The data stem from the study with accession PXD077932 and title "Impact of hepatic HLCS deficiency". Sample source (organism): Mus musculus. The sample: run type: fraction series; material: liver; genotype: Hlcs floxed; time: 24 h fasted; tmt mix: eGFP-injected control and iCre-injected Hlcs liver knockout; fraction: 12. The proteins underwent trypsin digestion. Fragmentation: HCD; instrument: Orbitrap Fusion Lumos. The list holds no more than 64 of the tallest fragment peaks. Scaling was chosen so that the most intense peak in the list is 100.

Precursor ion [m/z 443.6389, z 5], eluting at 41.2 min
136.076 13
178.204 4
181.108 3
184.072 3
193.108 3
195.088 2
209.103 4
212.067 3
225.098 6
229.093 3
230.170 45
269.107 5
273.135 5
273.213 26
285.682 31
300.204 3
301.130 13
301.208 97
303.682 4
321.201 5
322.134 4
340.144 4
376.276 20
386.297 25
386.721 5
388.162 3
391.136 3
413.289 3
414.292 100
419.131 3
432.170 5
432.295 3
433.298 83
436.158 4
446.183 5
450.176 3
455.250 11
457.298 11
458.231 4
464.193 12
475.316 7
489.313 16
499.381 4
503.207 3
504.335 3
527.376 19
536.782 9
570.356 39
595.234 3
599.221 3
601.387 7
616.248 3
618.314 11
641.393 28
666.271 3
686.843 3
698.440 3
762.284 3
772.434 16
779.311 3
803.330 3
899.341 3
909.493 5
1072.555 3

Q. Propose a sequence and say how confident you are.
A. [TMT6plex]-ALLNNSHYYHMAHGK[TMT6plex]
Confidence: 0.99

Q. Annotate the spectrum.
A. 414.29 [b2], 301.21 [b1], 433.30 [y2], 230.17 [tag ion], 570.36 [y3], 285.68 [y3^2], 641.39 [y4], 273.21 [a1], 386.30 [a2], 376.28 [y1], 527.38 [b3], 772.43 [y5], 301.13 [HY internal], 136.08 [immonium Y], 464.19 [HYY internal], 455.25 [y6^2], 618.31 [y8^2], 536.78 [y7^2], 225.10 [SH internal], 432.17 [YHM internal], 386.72 [y5^2], 321.20 [y4^2], 273.14 [HY-28 internal], 909.49 [y6], 269.11 [HM internal], 340.14 [HMA internal], 499.38 [a3], 209.10 [AH internal], 458.23 [y9^3], 181.11 [AH-28 internal], 388.16 [SHY internal], 595.23 [YYHM internal], 686.84 [y9^2], 229.09 [NN internal], 1072.56 [y7], 503.21 [YHMA internal], 195.09 [HG internal]

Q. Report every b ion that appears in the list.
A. b1, b2 and b3.

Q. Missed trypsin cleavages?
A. No site was missed.

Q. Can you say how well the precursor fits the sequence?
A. Since the calculated m/z is 443.6387, the error works out to +0.5 ppm.

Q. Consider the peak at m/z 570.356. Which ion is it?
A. m/z 570.356 is identified as y3, representing the last 3 residues (HGK), charge 1+.